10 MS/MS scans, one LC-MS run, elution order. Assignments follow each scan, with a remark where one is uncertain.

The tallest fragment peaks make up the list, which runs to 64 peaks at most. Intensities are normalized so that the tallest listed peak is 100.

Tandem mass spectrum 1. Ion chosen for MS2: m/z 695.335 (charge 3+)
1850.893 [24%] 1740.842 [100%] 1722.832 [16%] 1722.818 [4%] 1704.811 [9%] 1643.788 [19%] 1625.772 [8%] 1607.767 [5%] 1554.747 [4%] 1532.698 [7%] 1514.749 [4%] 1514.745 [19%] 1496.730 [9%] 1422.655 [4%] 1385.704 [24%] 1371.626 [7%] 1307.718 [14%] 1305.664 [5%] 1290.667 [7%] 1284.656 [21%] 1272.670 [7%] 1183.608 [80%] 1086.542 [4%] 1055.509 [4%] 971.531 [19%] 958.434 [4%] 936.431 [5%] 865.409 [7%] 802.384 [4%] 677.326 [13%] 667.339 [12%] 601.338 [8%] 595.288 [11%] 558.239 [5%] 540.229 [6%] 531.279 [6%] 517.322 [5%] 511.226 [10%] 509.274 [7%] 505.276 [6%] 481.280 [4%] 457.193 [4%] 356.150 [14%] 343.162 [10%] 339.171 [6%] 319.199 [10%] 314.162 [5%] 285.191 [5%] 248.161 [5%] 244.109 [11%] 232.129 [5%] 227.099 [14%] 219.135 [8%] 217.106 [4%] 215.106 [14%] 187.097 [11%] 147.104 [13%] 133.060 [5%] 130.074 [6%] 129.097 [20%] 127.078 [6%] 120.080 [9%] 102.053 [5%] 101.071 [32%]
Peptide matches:
1) VDQPEETTPDNGRLPDATK with an M+1 precursor (near certain, 99%)
Fragment annotation: y16 (1740.842); y11 (1183.608); immonium Q (101.071); y13 (1385.704); y17-H2O (1850.893); y12 (1284.656); y14 (1514.745); y9 (971.531); y15 (1643.788); y16-H2O (1722.832); b2 (215.106); b3 (343.162); y3 (319.199); y14-H2O (1496.730); y15-H2O (1625.772); y5 (531.279); y2 (248.161); internal PEETT (558.239); internal PEET (457.193)

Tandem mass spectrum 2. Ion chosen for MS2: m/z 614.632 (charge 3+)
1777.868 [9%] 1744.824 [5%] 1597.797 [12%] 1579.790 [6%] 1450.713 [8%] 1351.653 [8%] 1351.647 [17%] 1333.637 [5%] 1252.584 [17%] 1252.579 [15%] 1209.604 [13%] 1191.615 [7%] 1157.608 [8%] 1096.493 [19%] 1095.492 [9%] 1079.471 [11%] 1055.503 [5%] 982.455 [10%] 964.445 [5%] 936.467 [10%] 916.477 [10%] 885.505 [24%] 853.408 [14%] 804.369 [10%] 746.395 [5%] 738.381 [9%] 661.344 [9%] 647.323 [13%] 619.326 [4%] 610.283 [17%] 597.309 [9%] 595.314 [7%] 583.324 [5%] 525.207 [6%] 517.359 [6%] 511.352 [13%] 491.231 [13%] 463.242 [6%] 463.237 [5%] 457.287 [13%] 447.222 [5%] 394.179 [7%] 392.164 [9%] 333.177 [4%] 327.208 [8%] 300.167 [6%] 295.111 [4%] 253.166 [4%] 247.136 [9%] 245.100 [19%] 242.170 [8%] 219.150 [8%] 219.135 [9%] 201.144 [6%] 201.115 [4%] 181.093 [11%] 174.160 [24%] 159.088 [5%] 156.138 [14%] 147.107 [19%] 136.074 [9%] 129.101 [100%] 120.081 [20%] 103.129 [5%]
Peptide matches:
1) PM(+15.99)FVVGVNEDKYNGEK (likely, 75%)
2) P(+15.99)MFVVGVNEDKYNGEK (long shot, 25%)
Same sequence; the site is what is uncertain.
Fragment annotation for the leading candidate: y1-H2O (129.101); immonium F (120.081); y9 (1096.493); b2 (245.100); y12 (1351.647); y5 (610.283); y11 (1252.579); y7 (853.408); b6 (647.323); b4 (491.231); y14 (1597.797); y9-NH3 (1079.471); y8 (982.455); b3 (392.164); y6 (738.381); immonium Y (136.074); y13 (1450.713); internal M(+15.99)FV (394.179); y14-H2O (1579.790); y8-H2O (964.445); y4 (447.222); b7 (746.395); b6-CH4SO (583.324); a4 (463.237); y12-H2O (1333.637); y15 (1744.824); y3 (333.177); a6 (619.326)

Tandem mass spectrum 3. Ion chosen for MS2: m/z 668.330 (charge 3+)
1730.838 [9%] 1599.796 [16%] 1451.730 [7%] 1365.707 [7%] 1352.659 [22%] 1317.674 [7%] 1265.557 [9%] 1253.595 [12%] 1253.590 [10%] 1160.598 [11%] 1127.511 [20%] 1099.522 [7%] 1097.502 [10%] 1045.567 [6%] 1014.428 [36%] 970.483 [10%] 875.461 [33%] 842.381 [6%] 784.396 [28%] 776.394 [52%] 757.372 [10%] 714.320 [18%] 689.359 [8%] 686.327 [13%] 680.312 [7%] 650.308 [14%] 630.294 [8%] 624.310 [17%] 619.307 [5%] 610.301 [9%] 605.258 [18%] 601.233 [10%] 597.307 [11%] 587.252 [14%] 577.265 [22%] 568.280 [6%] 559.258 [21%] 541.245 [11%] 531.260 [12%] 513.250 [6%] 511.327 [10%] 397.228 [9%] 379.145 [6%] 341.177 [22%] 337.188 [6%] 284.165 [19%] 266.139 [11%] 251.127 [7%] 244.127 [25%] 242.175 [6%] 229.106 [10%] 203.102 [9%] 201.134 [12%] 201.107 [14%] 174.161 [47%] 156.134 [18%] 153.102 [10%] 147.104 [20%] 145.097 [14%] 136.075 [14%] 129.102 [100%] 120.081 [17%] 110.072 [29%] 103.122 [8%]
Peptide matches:
1) YEHGNIQDGLVSEYLHK with an M+1 precursor (near certain, 99%)
Fragment annotation: y1-H2O (129.102); y6 (776.394); b9 (1014.428); y7 (875.461); immonium H (110.072); b10 (1127.511); b6 (714.320); immonium Y (136.075); a6 (686.327); y10 (1160.598); b5 (601.233); y5 (689.359); a10 (1099.522); y9 (1045.567); b7 (842.381)

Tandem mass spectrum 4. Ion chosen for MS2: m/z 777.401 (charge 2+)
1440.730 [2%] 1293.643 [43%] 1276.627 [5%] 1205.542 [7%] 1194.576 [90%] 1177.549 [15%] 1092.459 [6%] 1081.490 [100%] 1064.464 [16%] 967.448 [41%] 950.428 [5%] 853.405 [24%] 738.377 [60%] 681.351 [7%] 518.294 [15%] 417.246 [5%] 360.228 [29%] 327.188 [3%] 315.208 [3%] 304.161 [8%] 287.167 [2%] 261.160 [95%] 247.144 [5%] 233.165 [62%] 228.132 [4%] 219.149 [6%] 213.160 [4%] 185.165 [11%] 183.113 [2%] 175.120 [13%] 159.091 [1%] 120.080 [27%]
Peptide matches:
1) LFVLNNDGYTIER (near certain, 99%)
Fragment annotation: y9 (1081.490); b2 (261.160); y10 (1194.576); a2 (233.165); y6 (738.377); y11 (1293.643); y8 (967.448); b3 (360.228); immonium F (120.080); y7 (853.405); y9-NH3 (1064.464); y4 (518.294); y10-NH3 (1177.549); y1 (175.120); internal VL-CO (185.165); y2 (304.161); y5 (681.351); internal FV-CO (219.149); y11-NH3 (1276.627); y3 (417.246); y8-NH3 (950.428); internal FV (247.144); internal LN (228.132); internal VL (213.160)

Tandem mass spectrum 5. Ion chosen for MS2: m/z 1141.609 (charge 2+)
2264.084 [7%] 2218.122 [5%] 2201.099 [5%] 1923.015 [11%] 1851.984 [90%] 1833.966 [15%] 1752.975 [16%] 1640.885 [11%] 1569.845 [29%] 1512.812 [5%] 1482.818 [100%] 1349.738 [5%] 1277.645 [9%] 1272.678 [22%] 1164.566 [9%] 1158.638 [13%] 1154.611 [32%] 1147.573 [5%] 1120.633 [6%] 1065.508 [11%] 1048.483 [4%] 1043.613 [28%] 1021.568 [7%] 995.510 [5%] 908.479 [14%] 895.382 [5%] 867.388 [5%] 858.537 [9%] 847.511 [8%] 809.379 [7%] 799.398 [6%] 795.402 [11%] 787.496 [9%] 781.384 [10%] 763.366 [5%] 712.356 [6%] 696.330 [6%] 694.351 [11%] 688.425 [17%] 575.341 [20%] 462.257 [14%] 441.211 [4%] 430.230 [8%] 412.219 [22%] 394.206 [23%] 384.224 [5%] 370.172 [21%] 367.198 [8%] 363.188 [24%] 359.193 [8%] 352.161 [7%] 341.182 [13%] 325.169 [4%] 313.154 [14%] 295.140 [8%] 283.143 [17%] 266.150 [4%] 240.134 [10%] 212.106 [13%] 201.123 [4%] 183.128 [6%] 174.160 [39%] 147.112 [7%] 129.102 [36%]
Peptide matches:
1) GTVTAPNASPINDGGAAVILVSEK with an M+1 precursor (near certain, 99%)
Fragment annotation: y15 (1482.818); y19 (1851.984); y1-H2O (129.102); y16 (1569.845); y11 (1043.613); y3 (363.188); b5-H2O (412.219); y13 (1272.678); internal PNAS (370.172); y5 (575.341); y6 (688.425); internal APN (283.143); y19-H2O (1833.966); y4 (462.257); y12 (1158.638); b4-H2O (341.182); y17 (1640.885); y20 (1923.015); b8-H2O (694.351); b3-H2O (240.134); b9-H2O (781.384); y8 (858.537); y7 (787.496); b5 (430.230); b4 (359.193); y1 (147.112); b8 (712.356); b9 (799.398); internal TV (201.123)

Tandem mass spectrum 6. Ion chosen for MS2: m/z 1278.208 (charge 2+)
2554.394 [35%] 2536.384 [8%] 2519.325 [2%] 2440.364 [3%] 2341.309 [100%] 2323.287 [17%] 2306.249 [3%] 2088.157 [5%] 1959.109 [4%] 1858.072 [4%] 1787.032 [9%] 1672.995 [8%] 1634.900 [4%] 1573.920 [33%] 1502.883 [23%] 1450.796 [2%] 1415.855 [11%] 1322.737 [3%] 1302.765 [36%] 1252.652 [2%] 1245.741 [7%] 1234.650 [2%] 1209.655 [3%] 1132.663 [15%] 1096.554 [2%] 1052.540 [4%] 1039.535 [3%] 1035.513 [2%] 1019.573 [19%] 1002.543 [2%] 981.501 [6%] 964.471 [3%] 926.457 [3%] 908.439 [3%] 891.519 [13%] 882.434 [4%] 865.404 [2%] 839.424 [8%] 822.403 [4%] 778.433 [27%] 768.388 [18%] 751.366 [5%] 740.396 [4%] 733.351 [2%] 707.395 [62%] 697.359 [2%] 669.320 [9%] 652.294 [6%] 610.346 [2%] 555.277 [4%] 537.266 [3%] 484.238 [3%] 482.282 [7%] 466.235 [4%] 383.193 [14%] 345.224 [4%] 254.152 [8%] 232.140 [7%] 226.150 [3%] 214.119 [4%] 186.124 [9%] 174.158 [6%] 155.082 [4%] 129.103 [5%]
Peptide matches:
1) NVPGVETANVASLGLLQLAPGAHLGR with an M+1 precursor (near certain, 99%)
Fragment annotation: y24 (2341.309); y7 (707.395); y13 (1302.765); y16 (1573.920); y8 (778.433); y15 (1502.883); y10 (1019.573); b8 (768.388); b24 (2323.287); y11 (1132.663); internal PGVE (383.193); y9 (891.519); y14 (1415.855); a2 (186.124); y18 (1787.032); internal VPG (254.152); y17 (1672.995); y12 (1245.741); y4 (482.282); y2 (232.140); b10 (981.501); b8-NH3 (751.366); y21 (2088.157); b2 (214.119); y19 (1858.072); a8 (740.396); internal PGVETA (555.277); y3 (345.224); b11 (1052.540); b9 (882.434); internal PG (155.082); y20 (1959.109); b10-NH3 (964.471); internal PGVET (484.238); y25 (2440.364); b24-NH3 (2306.249); b9-NH3 (865.404); y10-NH3 (1002.543); b11-NH3 (1035.513); b13 (1252.652); b13-H2O (1234.650); y6 (610.346); b7 (697.359)

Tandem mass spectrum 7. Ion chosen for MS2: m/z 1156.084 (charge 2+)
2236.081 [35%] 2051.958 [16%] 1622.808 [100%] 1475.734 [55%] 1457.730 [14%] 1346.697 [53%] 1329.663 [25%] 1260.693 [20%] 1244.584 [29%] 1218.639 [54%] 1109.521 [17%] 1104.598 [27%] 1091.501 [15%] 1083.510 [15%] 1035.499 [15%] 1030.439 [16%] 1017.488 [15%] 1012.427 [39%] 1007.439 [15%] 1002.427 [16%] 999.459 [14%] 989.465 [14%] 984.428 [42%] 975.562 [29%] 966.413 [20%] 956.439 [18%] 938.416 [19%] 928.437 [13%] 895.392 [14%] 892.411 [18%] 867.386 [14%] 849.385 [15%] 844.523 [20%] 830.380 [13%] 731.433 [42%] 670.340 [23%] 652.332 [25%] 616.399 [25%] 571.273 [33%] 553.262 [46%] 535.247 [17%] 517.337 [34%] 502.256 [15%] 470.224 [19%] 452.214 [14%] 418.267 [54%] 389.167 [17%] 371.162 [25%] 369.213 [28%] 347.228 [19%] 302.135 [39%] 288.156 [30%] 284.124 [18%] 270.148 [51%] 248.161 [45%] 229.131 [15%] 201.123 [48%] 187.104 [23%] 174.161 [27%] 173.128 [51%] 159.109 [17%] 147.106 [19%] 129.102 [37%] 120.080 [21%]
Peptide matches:
1) TVSVDSVFEQNEMIDVVAVTK with an M+1 precursor (near certain, 99%)
Fragment annotation: y14 (1622.808); y13 (1475.734); y11 (1218.639); y4 (418.267); y12 (1346.697); a2 (173.128); b3-H2O (270.148); b2 (201.123); y2 (248.161); y7 (731.433); internal SVD (302.135); y1-H2O (129.102); y5 (517.337); b6-H2O (571.273); b3 (288.156); y9 (975.562); b4-H2O (369.213); y10 (1104.598); y6 (616.399); y12-NH3 (1329.663); b7-H2O (670.340); immonium F (120.080); y8 (844.523); y3 (347.228); internal SVD-H2O (284.124); internal SVDS (389.167); b5 (502.256); y13-H2O (1457.730)

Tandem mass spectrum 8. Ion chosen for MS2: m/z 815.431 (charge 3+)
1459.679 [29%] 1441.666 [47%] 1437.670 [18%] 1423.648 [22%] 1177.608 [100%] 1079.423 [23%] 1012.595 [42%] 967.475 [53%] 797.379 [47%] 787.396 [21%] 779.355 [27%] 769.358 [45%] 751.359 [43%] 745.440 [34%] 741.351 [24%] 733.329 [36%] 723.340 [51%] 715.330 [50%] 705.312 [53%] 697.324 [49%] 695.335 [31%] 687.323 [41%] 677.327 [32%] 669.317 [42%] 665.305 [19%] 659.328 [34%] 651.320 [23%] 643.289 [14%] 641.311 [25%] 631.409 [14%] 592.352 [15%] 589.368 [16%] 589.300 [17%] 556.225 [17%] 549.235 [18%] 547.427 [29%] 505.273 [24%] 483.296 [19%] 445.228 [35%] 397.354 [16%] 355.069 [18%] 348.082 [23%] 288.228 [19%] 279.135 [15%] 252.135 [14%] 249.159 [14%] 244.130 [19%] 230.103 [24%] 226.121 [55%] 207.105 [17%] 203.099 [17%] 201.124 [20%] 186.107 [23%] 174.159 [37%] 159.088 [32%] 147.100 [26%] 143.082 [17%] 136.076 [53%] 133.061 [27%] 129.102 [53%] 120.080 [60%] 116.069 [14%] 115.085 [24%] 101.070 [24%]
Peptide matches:
1) QIQLIVDTEPQPITFDLTNEK with an M+2 precursor (long shot, 30%)
Fragment annotation: y10 (1177.608); immonium F (120.080); y1-H2O (129.102); y8 (967.475); a1 (101.070); b4 (483.296); y10^2+ (589.300)

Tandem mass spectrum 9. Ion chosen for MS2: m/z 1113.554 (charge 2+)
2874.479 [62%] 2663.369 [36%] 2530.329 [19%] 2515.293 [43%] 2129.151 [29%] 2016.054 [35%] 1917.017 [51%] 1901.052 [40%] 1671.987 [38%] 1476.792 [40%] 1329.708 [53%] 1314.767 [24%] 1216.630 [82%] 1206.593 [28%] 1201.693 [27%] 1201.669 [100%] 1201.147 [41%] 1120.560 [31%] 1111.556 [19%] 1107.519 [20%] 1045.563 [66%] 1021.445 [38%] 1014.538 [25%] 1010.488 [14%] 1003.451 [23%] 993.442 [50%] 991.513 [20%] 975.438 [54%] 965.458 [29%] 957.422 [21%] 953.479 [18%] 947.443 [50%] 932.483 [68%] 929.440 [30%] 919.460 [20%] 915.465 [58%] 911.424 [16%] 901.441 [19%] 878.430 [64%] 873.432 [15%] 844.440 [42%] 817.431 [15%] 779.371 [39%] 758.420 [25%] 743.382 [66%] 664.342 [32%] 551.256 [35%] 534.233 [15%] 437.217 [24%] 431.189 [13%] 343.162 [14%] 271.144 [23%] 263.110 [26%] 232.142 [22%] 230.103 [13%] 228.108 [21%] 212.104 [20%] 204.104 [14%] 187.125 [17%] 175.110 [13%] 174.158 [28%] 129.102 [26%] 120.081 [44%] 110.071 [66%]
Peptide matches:
1) NTNGSQFFITTVATPWLDGR with an M+1 precursor (toss-up, 60%)
2) DTNGSQFFITTVATPWLDGR (long shot, 25%)
More than one sequence is compatible with the scan.
Fragment annotation for the leading candidate: y11 (1216.630); y6 (743.382); y8 (915.465); y12 (1329.708); immonium F (120.081); y7 (844.440); y13 (1476.792); y9 (1014.538); y2 (232.142)

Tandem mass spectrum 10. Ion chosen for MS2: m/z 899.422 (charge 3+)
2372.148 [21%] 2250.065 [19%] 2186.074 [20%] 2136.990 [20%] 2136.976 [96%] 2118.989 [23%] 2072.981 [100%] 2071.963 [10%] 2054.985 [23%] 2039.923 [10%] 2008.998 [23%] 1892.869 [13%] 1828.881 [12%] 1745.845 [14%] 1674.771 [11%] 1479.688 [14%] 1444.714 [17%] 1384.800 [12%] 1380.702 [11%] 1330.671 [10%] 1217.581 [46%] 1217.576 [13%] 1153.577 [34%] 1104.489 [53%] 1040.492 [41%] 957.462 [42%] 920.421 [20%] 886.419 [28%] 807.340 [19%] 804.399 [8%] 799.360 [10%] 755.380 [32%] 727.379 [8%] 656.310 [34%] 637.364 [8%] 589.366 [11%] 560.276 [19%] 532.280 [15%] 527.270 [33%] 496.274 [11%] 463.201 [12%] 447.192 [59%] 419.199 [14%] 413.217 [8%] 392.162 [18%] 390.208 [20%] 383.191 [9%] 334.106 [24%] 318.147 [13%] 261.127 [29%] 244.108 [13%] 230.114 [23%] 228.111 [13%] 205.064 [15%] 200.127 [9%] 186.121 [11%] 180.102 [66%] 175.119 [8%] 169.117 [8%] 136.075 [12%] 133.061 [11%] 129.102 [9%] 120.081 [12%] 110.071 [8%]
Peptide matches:
1) IM(+15.99)GELPFMATENIIM(+31.99)AMVEHGASR (likely, 75%)
2) IM(+15.99)GELPFM(+31.99)ATENIIMAMVEHGASR (long shot, 10%)
Same sequence; the site is what is uncertain.
Fragment annotation for the leading candidate: b4 (447.192); y9 (957.462); y6 (656.310); y5 (527.270); y7 (755.380); b2 (261.127); y8 (886.419); internal M(+15.99)GE (334.106); y19-H2O (2118.989); y4 (390.208); y19 (2136.990); y20 (2250.065); b5 (560.276); a5 (532.280); a4 (419.199); b3 (318.147); y17 (1892.869); immonium F (120.081); b5-CH4SO (496.274); y18 (2039.923); b4-CH4SO (383.191); b7 (804.399); y1 (175.119); immonium H (110.071)

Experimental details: Digestion of the proteins employed trypsin.